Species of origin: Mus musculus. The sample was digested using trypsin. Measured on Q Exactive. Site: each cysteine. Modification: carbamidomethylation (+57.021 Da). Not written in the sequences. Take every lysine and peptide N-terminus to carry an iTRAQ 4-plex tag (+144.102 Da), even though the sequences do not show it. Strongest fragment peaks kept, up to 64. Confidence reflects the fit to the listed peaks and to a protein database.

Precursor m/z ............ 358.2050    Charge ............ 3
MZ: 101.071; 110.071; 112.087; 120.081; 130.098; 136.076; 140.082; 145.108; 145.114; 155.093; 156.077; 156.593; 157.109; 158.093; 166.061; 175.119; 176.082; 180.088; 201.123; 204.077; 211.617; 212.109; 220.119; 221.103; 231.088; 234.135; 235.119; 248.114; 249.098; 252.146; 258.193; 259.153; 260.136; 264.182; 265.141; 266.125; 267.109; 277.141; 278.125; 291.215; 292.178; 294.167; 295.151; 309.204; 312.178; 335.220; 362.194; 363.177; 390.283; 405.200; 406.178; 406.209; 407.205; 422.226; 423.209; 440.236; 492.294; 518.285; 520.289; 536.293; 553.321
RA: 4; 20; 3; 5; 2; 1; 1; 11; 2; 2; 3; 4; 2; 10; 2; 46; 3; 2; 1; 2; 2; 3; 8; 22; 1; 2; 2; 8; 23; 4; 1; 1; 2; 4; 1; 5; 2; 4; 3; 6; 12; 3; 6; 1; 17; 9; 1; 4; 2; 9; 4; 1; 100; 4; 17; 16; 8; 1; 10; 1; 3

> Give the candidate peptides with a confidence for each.
FDLLQHR, 0.99

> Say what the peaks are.
- immonium Q, 101.07
- immonium H, 110.07
- immonium R-NH3, 112.09
- immonium F, 120.08
- cleaved tag, 145.11
- y2++, 156.59
- y1-H2O+, 157.11
- y1-NH3+, 158.09
- y1+, 175.12
- y3-NH3++, 212.11
- a1+, 264.18
- internal QH, 266.13
- b1+, 292.18
- y2-H2O+, 294.17
- y2-NH3+, 295.15
- y2+, 312.18
- b2+, 407.21
- y3-H2O+, 422.23
- y3-NH3+, 423.21
- y3+, 440.24
- a3+, 492.29
- b3+, 520.29
- y4-NH3+, 536.29
- y4+, 553.32